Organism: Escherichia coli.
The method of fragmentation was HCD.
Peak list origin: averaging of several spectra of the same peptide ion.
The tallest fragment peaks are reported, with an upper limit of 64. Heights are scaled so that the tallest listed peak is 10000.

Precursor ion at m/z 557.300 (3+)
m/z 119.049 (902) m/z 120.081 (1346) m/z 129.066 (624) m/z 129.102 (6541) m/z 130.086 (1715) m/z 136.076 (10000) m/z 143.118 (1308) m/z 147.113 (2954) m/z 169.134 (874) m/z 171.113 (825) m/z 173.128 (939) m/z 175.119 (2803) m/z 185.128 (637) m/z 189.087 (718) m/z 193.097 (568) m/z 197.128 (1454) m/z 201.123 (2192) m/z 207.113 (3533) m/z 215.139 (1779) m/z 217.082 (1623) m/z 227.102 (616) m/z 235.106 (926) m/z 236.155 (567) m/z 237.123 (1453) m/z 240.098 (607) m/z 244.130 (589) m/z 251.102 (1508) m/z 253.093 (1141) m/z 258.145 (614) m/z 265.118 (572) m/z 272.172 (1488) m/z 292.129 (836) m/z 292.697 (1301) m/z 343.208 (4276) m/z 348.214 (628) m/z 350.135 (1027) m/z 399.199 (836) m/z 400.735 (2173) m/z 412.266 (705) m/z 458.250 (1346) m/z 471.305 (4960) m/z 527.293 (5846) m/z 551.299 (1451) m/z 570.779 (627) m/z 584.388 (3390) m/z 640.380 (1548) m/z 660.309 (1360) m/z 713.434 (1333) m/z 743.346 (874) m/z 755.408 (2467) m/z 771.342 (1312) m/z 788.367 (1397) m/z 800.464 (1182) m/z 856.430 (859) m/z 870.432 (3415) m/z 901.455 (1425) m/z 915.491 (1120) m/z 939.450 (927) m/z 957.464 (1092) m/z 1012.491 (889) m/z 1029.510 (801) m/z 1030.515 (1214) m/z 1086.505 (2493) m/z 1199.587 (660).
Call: RIAADIDDSELKAPR
ID confidence: 99%
Modified residues: none; Elemental formula: C70H120N22O25; Protein's organism: Escherichia coli
Matched peaks:
y1: 175.119
int IA: 185.128
int SE-CO: 189.087
int SE: 217.082
y4++: 236.155
y2: 272.172
y5++: 292.697
y3: 343.208
y6-H2O++: 348.214
y7++: 400.735
b4: 412.266
y8++: 458.250
y4: 471.305
b5: 527.293
precursor-H2O+++: 551.299
y5: 584.388
b6: 640.380
y6: 713.434
b7: 755.408
y7: 800.464
b8: 870.432
y8: 915.491
b9-H2O: 939.450
b9: 957.464
y9: 1030.515
b10: 1086.505
b11: 1199.587